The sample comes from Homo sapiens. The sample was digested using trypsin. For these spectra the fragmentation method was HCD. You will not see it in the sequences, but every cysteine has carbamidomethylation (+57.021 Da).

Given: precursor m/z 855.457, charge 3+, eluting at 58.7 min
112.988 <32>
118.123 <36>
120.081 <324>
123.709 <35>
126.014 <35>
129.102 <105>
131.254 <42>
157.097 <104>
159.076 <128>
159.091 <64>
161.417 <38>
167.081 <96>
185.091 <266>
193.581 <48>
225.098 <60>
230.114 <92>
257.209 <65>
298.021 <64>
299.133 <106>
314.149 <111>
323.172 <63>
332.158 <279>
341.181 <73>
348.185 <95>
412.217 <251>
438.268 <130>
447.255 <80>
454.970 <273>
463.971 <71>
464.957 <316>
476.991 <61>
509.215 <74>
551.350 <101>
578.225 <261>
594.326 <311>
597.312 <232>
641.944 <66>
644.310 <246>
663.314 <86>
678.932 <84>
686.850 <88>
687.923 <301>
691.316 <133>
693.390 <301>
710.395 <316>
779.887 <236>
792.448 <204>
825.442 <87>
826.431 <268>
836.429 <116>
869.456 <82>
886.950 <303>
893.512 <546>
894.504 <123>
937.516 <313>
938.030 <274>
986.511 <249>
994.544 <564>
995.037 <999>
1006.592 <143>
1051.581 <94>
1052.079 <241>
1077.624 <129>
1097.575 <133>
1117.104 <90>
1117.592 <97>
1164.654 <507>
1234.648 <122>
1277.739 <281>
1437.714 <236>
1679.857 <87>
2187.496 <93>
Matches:
#1 PSFMDLPKSHFISALTVVFVNSK (99%)
Mods: none; Calculated mass: 2563.3509 Da; Matched intensity: 49%; Backbone bonds with an ion: 15 of 22; Protein match: F-box/LRR-repeat protein 3 (FBXL3, Q9UKT7); Location: 150-172; Observed mass: 2563.349 Da; Order not fixed by the main ion series: P1-S2, P7-F11, N21-K23
Fragment annotation: F immonium 120.081, y(1)-H2O 129.102, a(2) 157.097, internal SA 159.076, b(2)-H2O 167.081, b(2) 185.091, internal SH 225.098, b(3)-H2O 314.149, b(3) 332.158, y(3) 348.185, y(4) 447.255, b(5) 578.225, y(5) 594.326, internal PKSHF 597.312, b(11)(2+) 644.310, a(6) 663.314, b(6) 691.316, y(6) 693.390, internal PKSHFI 710.395, b(14)(2+) 779.887, b(15)(2+) 836.429, b(16)(2+) 886.950, y(8) 893.512, y(17)(2+) 937.516, y(9) 1006.592, y(19)(2+) 1051.581, y(10) 1077.624, y(20)(2+) 1117.104, y(11) 1164.654, y(12) 1277.739